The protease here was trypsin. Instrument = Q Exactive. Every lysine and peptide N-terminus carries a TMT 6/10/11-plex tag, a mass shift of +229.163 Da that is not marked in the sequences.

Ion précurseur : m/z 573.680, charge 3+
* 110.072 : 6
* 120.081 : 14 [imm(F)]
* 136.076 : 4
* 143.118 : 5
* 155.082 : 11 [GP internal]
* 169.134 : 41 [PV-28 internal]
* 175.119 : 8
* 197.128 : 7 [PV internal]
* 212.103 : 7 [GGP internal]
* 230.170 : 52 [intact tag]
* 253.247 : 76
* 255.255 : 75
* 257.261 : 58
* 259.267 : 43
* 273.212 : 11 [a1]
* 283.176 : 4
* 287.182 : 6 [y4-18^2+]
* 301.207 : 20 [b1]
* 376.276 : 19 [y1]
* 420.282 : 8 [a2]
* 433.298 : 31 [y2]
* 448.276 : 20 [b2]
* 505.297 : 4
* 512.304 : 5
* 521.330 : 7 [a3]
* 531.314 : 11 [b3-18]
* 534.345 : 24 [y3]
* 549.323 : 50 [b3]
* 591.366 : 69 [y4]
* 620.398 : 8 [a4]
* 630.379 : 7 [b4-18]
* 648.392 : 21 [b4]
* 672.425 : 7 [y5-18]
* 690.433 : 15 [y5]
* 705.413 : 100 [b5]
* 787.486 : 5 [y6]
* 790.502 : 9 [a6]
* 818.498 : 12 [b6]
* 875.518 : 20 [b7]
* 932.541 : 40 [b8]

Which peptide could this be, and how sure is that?
#1 AFTVGIGGPVGTGK	near certain, 99%